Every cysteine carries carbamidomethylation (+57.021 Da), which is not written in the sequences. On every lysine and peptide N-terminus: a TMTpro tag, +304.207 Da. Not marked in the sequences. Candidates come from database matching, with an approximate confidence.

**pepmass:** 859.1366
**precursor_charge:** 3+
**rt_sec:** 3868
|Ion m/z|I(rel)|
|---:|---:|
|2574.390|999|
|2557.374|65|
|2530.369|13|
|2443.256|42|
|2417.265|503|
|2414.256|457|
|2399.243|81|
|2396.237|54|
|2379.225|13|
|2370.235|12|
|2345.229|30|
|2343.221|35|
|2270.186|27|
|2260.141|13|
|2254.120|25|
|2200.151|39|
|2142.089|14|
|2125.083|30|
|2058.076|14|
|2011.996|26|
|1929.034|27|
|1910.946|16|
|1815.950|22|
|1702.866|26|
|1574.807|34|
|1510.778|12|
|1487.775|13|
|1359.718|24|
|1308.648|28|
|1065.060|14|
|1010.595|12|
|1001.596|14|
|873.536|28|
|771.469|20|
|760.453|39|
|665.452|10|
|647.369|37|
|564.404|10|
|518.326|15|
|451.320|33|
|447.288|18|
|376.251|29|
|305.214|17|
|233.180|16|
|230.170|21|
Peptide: unassigned
Measured neutral mass: 2574.388 Da

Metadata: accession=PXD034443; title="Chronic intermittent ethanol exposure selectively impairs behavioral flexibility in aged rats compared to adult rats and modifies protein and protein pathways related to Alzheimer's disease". organism=Rattus norvegicus. Conditions of this sample: material: hippocampus; time: aged (70 weeks old at start); tmt mix: ethanol gavage and water gavage rats; fraction: 6. The sample was digested using trypsin. Instrument | Q Exactive HF.